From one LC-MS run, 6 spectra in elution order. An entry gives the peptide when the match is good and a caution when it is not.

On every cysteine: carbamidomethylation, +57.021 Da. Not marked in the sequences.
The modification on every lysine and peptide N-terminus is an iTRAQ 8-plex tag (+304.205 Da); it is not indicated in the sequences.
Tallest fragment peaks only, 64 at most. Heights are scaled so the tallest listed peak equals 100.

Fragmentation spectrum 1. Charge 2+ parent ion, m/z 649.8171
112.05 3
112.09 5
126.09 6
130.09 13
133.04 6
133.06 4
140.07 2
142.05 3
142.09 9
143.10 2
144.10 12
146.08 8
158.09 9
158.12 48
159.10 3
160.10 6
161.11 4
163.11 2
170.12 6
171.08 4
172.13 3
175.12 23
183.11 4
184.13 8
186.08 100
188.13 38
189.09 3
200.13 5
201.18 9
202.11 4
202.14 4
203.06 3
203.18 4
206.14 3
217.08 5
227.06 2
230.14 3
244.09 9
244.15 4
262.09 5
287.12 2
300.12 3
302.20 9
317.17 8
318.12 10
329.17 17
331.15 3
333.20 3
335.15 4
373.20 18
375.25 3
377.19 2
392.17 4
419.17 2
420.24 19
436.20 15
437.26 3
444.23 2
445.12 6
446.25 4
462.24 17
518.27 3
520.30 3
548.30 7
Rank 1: DQVTDTCR, probability 85%
Backbone bonds with an ion: 5 of 7; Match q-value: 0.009
Annotated peaks:
112.05 3 ?
112.09 5 immonium R-NH3
126.09 6 ?
130.09 13 ?
133.04 6 immonium C(cam)
133.06 4 ?
140.07 2 ?
142.05 3 ?
142.09 9 ?
143.10 2 ?
144.10 12 ?
146.08 8 ?
158.09 9 y1-NH3
158.12 48 ?
159.10 3 ?
160.10 6 ?
161.11 4 ?
163.11 2 ?
170.12 6 ?
171.08 4 ?
172.13 3 ?
175.12 23 y1
183.11 4 ?
184.13 8 ?
186.08 100 ?
188.13 38 ?
189.09 3 ?
200.13 5 ?
201.18 9 ?
202.11 4 ?
202.14 4 ?
203.06 3 ?
203.18 4 ?
206.14 3 ?
217.08 5 ?
227.06 2 ?
230.14 3 ?
244.09 9 ?
244.15 4 ?
262.09 5 ?
287.12 2 ?
300.12 3 ?
302.20 9 ?
317.17 8 ?
318.12 10 y2-NH3
329.17 17 ?
331.15 3 ?
333.20 3 ?
335.15 4 y2
373.20 18 ?
375.25 3 ?
377.19 2 ?
392.17 4 ?
419.17 2 y3-NH3
420.24 19 b1
436.20 15 y3
437.26 3 ?
444.23 2 ?
445.12 6 ?
446.25 4 ?
462.24 17 ?
518.27 3 ?
520.30 3 a2
548.30 7 b2

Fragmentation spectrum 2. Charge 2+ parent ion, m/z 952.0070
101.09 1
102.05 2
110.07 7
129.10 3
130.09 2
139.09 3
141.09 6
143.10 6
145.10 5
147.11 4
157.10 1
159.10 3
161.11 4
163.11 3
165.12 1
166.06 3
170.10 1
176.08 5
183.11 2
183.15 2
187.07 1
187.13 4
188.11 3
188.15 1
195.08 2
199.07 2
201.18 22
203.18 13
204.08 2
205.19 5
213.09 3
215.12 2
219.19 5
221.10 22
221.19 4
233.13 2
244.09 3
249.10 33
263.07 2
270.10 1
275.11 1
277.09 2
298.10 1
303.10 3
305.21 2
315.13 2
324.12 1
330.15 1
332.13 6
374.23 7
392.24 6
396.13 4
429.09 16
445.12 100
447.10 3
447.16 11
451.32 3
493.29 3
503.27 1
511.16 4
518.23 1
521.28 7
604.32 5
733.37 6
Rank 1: SNEEYIYVRGRGR, probability 60%
Annotated peaks:
101.09 1 ?
102.05 2 immonium E
110.07 7 ?
129.10 3 ?
130.09 2 ?
139.09 3 ?
141.09 6 ?
143.10 6 ?
145.10 5 ?
147.11 4 ?
157.10 1 ?
159.10 3 ?
161.11 4 ?
163.11 3 ?
165.12 1 ?
166.06 3 ?
170.10 1 ?
176.08 5 ?
183.11 2 ?
183.15 2 ?
187.07 1 ?
187.13 4 ?
188.11 3 ?
188.15 1 ?
195.08 2 ?
199.07 2 ?
201.18 22 ?
203.18 13 ?
204.08 2 ?
205.19 5 ?
213.09 3 ?
215.12 2 y2-NH3
219.19 5 ?
221.10 22 ?
221.19 4 ?
233.13 2 ?
244.09 3 ?
249.10 33 ?
263.07 2 ?
270.10 1 ?
275.11 1 ?
277.09 2 ?
298.10 1 ?
303.10 3 ?
305.21 2 intact tag
315.13 2 ?
324.12 1 ?
330.15 1 ?
332.13 6 ?
374.23 7 ?
392.24 6 b1
396.13 4 ?
429.09 16 ?
445.12 100 ?
447.10 3 ?
447.16 11 ?
451.32 3 ?
493.29 3 ?
503.27 1 ?
511.16 4 ?
518.23 1 ?
521.28 7 ?
604.32 5 ?
733.37 6 ?

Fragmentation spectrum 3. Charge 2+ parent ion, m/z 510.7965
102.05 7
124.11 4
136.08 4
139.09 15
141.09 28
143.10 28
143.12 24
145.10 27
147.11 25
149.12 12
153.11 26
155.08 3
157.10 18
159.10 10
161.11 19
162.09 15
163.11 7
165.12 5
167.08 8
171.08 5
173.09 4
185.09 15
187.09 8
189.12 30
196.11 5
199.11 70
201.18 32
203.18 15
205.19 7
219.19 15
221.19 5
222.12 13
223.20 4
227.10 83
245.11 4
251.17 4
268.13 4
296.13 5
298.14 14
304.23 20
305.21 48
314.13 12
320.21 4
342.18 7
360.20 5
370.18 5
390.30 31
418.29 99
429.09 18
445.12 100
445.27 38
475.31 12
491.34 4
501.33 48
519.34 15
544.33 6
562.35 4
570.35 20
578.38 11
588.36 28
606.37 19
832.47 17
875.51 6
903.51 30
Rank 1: ITSPEAV, probability 99%
Backbone bonds with an ion: 5 of 6; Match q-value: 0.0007
Annotated peaks:
102.05 7 immonium E
124.11 4 ?
136.08 4 ?
139.09 15 ?
141.09 28 ?
143.10 28 ?
143.12 24 ?
145.10 27 ?
147.11 25 ?
149.12 12 ?
153.11 26 ?
155.08 3 ?
157.10 18 ?
159.10 10 ?
161.11 19 ?
162.09 15 ?
163.11 7 ?
165.12 5 ?
167.08 8 ?
171.08 5 ?
173.09 4 ?
185.09 15 ?
187.09 8 ?
189.12 30 y2
196.11 5 ?
199.11 70 ?
201.18 32 ?
203.18 15 ?
205.19 7 ?
219.19 15 ?
221.19 5 ?
222.12 13 ?
223.20 4 ?
227.10 83 ?
245.11 4 ?
251.17 4 ?
268.13 4 ?
296.13 5 internal SPE-H2O
298.14 14 internal PEA
304.23 20 ?
305.21 48 intact tag
314.13 12 internal SPE
320.21 4 ?
342.18 7 ?
360.20 5 ?
370.18 5 ?
390.30 31 a1
418.29 99 b1
429.09 18 ?
445.12 100 ?
445.27 38 ?
475.31 12 ?
491.34 4 a2
501.33 48 b2-H2O
519.34 15 b2
544.33 6 ?
562.35 4 ?
570.35 20 ?
578.38 11 a3
588.36 28 b3-H2O
606.37 19 b3
832.47 17 b5
875.51 6 a6
903.51 30 b6

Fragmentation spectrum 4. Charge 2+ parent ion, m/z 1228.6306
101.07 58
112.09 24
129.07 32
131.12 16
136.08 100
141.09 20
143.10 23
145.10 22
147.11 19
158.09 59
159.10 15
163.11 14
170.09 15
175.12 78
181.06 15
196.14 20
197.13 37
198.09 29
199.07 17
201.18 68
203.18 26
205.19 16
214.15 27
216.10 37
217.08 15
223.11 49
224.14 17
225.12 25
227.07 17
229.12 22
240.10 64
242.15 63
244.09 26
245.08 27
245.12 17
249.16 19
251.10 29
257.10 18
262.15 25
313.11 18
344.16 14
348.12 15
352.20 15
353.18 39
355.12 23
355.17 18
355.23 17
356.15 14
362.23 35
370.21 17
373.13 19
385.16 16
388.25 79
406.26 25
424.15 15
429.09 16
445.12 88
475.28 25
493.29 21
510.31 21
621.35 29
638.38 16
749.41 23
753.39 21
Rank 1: TSQQLQLIDEQDSYIQSR, probability 90%
Backbone bonds with an ion: 7 of 17; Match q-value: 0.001
Annotated peaks:
101.07 58 immonium Q
112.09 24 immonium R-NH3
129.07 32 ?
131.12 16 ?
136.08 100 immonium Y
141.09 20 ?
143.10 23 ?
145.10 22 ?
147.11 19 ?
158.09 59 y1-NH3
159.10 15 ?
163.11 14 ?
170.09 15 ?
175.12 78 y1
181.06 15 ?
196.14 20 ?
197.13 37 ?
198.09 29 ?
199.07 17 ?
201.18 68 ?
203.18 26 ?
205.19 16 ?
214.15 27 ?
216.10 37 ?
217.08 15 ?
223.11 49 ?
224.14 17 ?
225.12 25 ?
227.07 17 ?
229.12 22 ?
240.10 64 ?
242.15 63 ?
244.09 26 ?
245.08 27 ?
245.12 17 y2-NH3
249.16 19 ?
251.10 29 ?
257.10 18 ?
262.15 25 y2
313.11 18 ?
344.16 14 internal SQQ
348.12 15 ?
352.20 15 ?
353.18 39 ?
355.12 23 internal DEQ-H2O
355.17 18 ?
355.23 17 internal LQL
356.15 14 ?
362.23 35 ?
370.21 17 internal QQL
373.13 19 internal DEQ
385.16 16 ?
388.25 79 ?
406.26 25 b1
424.15 15 ?
429.09 16 ?
445.12 88 ?
475.28 25 b2-H2O
493.29 21 b2
510.31 21 ?
621.35 29 b3
638.38 16 ?
749.41 23 b4
753.39 21 y6

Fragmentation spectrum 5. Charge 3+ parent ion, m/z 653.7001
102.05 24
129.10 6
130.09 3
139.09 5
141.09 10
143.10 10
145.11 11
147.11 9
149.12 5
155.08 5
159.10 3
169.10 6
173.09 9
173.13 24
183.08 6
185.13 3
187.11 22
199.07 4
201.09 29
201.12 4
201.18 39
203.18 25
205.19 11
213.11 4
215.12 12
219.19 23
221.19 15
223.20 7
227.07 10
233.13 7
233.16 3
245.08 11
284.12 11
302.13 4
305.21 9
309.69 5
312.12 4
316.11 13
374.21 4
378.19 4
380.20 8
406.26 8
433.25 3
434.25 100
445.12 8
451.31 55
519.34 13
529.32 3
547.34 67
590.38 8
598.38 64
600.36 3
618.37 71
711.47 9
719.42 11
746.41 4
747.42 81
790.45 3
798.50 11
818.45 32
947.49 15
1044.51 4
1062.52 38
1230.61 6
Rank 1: ELAEAEDVSIFK, probability 99%
Backbone bonds with an ion: 11 of 11; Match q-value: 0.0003
Annotated peaks:
102.05 24 immonium E
129.10 6 ?
130.09 3 ?
139.09 5 ?
141.09 10 ?
143.10 10 ?
145.11 11 ?
147.11 9 ?
149.12 5 ?
155.08 5 ?
159.10 3 ?
169.10 6 internal VS-H2O
173.09 9 internal AE-CO
173.13 24 internal SI-CO
183.08 6 internal AE-H2O
185.13 3 internal LA
187.11 22 internal VS
199.07 4 ?
201.09 29 internal AE
201.12 4 internal SI
201.18 39 ?
203.18 25 ?
205.19 11 ?
213.11 4 ?
215.12 12 ?
219.19 23 ?
221.19 15 ?
223.20 7 ?
227.07 10 internal ED-H2O
233.13 7 ?
233.16 3 ?
245.08 11 internal ED
284.12 11 internal DVS-H2O
302.13 4 internal DVS
305.21 9 intact tag
309.69 5 ?
312.12 4 ?
316.11 13 internal AED
374.21 4 ?
378.19 4 ?
380.20 8 ?
406.26 8 a1
433.25 3 ?
434.25 100 b1
445.12 8 ?
451.31 55 y1
519.34 13 a2
529.32 3 b2-H2O
547.34 67 b2
590.38 8 a3
598.38 64 y2
600.36 3 b3-H2O
618.37 71 b3
711.47 9 y3
719.42 11 a4
746.41 4 ?
747.42 81 b4
790.45 3 a5
798.50 11 y4
818.45 32 b5
947.49 15 b6
1044.51 4 b7-H2O
1062.52 38 b7
1230.61 6 b9-H2O

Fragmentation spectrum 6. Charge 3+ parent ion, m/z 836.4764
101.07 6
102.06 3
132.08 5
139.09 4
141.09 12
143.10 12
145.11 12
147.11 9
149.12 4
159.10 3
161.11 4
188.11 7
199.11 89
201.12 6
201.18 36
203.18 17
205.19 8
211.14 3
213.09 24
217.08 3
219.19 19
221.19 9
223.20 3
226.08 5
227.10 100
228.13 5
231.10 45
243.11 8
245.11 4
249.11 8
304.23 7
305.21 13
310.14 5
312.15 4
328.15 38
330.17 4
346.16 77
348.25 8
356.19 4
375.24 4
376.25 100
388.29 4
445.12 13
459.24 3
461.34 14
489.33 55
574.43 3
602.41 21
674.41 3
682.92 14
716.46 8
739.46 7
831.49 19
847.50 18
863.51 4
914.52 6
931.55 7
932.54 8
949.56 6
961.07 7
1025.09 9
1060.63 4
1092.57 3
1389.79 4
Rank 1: AILNDTKLTDINQLPET, probability 99%
Backbone bonds with an ion: 13 of 16; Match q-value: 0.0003
Annotated peaks:
101.07 6 immonium Q
102.06 3 y1-H2O
132.08 5 ?
139.09 4 ?
141.09 12 ?
143.10 12 ?
145.11 12 ?
147.11 9 ?
149.12 4 ?
159.10 3 ?
161.11 4 ?
188.11 7 ?
199.11 89 internal PE-CO
201.12 6 ?
201.18 36 ?
203.18 17 ?
205.19 8 ?
211.14 3 internal LP
213.09 24 ?
217.08 3 internal DT
219.19 19 ?
221.19 9 ?
223.20 3 ?
226.08 5 ?
227.10 100 internal PE
228.13 5 internal LN
231.10 45 y2-H2O
243.11 8 internal NQ
245.11 4 ?
249.11 8 y2
304.23 7 ?
305.21 13 intact tag
310.14 5 ?
312.15 4 internal LTD-H2O
328.15 38 y3-H2O
330.17 4 internal LTD
346.16 77 y3
348.25 8 a1
356.19 4 internal INQ
375.24 4 ?
376.25 100 b1
388.29 4 ?
445.12 13 ?
459.24 3 y4
461.34 14 a2
489.33 55 b2
574.43 3 a3
602.41 21 b3
674.41 3 b7-NH3++
682.92 14 b7++
716.46 8 b4
739.46 7 b8++
831.49 19 b5
847.50 18 b10++
863.51 4 ?
914.52 6 b6-H2O
931.55 7 ?
932.54 8 b6
949.56 6 ?
961.07 7 b12++
1025.09 9 b13++
1060.63 4 ?
1092.57 3 ?
1389.79 4 ?

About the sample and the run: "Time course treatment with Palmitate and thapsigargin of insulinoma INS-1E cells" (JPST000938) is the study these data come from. Origin (species): Rattus rattus. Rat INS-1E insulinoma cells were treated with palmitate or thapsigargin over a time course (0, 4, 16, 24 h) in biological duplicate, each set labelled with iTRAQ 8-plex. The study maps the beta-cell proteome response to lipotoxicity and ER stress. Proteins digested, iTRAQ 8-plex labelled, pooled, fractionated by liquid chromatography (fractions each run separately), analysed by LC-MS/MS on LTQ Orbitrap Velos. Sample details: material: INS-1E insulinoma cells; strain: INS-1E. The proteins had been digested by trypsin. Data were collected with HCD fragmentation on LTQ Orbitrap Velos.